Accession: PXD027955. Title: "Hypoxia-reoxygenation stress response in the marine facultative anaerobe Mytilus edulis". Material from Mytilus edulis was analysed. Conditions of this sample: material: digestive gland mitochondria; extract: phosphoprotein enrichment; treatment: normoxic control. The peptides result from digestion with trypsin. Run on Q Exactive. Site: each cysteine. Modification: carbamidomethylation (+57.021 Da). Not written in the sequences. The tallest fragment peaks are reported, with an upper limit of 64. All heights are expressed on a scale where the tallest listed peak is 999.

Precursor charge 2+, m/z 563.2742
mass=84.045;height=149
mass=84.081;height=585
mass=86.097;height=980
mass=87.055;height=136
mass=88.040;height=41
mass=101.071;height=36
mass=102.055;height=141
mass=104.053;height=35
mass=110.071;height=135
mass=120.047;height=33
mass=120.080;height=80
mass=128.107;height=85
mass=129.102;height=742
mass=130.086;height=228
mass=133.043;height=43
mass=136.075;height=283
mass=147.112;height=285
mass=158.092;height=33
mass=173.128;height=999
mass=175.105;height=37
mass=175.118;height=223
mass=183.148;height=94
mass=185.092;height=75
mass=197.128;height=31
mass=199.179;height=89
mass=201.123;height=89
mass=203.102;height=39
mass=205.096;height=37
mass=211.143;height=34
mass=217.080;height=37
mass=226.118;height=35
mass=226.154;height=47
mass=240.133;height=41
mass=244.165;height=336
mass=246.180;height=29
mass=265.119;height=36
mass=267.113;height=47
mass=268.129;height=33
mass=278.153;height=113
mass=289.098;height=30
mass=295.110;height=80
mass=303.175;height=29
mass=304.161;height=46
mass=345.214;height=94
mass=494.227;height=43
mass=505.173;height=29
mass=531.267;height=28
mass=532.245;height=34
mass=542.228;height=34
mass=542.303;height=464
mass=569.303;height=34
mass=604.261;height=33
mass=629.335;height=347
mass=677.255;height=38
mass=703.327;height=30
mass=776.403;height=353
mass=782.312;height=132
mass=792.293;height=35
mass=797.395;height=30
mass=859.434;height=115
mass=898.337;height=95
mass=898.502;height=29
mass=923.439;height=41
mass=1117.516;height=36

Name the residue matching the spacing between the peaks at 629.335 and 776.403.
Difference 147.068, in line with phenylalanine (F) (residue mass 147.068).

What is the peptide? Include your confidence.
TTM(+15.99)FSPAAGAR (almost certain)

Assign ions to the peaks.
104.05 -> M immonium | 120.08 -> F immonium | 158.09 -> y1-17 | 175.11 -> a2 | 175.12 -> y1 | 185.09 -> b2-18 | 203.10 -> b2 | 303.18 -> y3 | 542.30 -> y6 | 629.34 -> y7 | 776.40 -> y8 | 859.43 -> y9-64 | 923.44 -> y9